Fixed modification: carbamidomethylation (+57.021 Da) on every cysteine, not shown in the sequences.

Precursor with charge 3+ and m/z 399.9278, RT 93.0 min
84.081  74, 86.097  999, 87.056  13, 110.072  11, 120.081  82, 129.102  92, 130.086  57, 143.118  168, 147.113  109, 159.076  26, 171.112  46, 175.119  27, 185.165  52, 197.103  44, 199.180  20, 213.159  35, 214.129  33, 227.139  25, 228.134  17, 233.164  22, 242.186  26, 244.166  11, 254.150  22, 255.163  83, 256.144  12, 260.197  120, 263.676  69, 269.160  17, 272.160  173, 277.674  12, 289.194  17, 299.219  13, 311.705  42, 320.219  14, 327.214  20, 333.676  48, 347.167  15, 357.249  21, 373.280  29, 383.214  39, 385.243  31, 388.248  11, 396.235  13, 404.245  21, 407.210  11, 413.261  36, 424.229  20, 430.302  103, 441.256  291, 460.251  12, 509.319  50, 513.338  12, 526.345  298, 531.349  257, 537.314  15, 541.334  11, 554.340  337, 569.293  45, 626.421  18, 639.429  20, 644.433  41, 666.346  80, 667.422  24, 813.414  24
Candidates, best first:
  GRLNLLTGLLK (confidence 99%)
Elemental formula: C54H100N16O14
Theoretical neutral mass: 1196.7605 Da
Mass error: +0.9 ppm
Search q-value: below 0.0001
Stretches of unproven order: G1-R2
Annotation:
  86.10 imm(L/I)
  554.34 b5
  526.35 a5
  441.26 b4
  531.35 y5
  272.16 LTG internal
  143.12 GL-28 internal
  260.20 y2
  147.11 y1
  430.30 y4
  129.10 y1-18
  84.08 imm(K-17)
  130.09 y1-17
  171.11 GL internal
  197.10 b2-17
  644.43 y6
  413.26 a4
  214.13 b2
  385.24 LLTG internal
  373.28 y3
  159.08 TG internal
  242.19 y2-18
  667.42 b6
  254.15 LTG-18 internal
  404.25 b8-18^2+
  424.23 b4-17
  327.21 b3
  639.43 a6
  626.42 y6-18
  269.16 b5-17^2+
  228.13 LN internal
  537.31 b5-17
  299.22 a3
  87.06 imm(N)
  277.67 b5^2+
  513.34 y5-18

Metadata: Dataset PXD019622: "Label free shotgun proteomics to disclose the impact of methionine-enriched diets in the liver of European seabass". Organism: Dicentrarchus labrax. Recorded for this sample: material: liver; time: 85 days of feeding. The digest was prepared with trypsin. Run on Q Exactive.